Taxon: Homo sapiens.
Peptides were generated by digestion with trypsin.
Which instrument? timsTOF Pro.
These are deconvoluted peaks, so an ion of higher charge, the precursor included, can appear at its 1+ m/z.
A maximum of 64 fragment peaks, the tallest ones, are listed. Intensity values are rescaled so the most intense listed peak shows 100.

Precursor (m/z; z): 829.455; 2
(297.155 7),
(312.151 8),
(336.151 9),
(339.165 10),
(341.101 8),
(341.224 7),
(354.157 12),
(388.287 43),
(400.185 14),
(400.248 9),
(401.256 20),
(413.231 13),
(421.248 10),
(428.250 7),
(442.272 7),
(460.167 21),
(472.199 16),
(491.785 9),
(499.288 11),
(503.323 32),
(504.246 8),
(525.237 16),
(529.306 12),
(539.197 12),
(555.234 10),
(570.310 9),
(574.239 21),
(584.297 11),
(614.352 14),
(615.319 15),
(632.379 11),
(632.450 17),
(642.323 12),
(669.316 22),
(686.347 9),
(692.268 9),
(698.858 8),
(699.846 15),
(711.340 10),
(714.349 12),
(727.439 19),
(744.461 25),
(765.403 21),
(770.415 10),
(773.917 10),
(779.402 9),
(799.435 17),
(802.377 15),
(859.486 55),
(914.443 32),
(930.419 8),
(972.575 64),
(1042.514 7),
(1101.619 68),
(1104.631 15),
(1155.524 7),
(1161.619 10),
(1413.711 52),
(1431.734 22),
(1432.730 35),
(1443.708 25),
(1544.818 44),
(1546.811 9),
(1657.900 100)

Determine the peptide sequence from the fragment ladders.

The precursor sits at m/z 829.455 with charge 2+, so the neutral mass is 1656.895 Da.

y ions read from the C-terminal end; the starting point is water plus a proton (19.018):
y? 388.287: +369.269 = a gap of unknown composition
y? 503.323: +115.036 = D
y? 744.461: +241.138 = a gap that could be L/I + Q
y? 859.486: +115.025 = D
y? 972.575: +113.089 = L/I
y? 1101.619: +129.044 = E
y? 1431.734: +330.115 = a gap of unknown composition
y? 1544.818: +113.084 = L/I
The whole peptide (MH+) lies 113.08 above the last y ion, matching L/I

Beginning at a proton (1.007), read the b ions from the N-terminus:
b? 341.224: +340.217 = a gap of unknown composition
b? 428.250: +87.026 = S
b? 686.347: +258.097 = a mass that would fit E + E
b? 799.435: +113.088 = L/I
b? 914.443: +115.008 = D

Joining the ladders at b 341.224 and y 1431.734: 114.05 = N
Joining the ladders at b 428.250 and y 1101.619: 129.04 = E

From these steps alone: LLNSEELD{241.138}D{369.269}. I and L are not distinguished.

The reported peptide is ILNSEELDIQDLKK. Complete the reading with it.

- IQ: calculated 241.143, observed 241.138
- LKK: calculated 369.274, observed 369.269
The whole peptide comes to 1656.893 Da, against 1656.895 measured.

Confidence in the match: firm
Annotation:
- b3, 341.224
- y3, 388.287
- y7-H2O^2, 421.248
- b4, 428.250
- int. NSEE, 460.167
- y4, 503.323
- y5-NH3, 614.352
- b6-NH3, 669.316
- b6, 686.347
- y6-NH3, 727.439
- y6, 744.461
- b7, 799.435
- y7, 859.486
- b8, 914.443
- y8, 972.575
- y9, 1101.619
- y12-H2O, 1413.711
- y12, 1431.734
- y12 isotope, 1432.730
- y13, 1544.818
- prec, 1657.900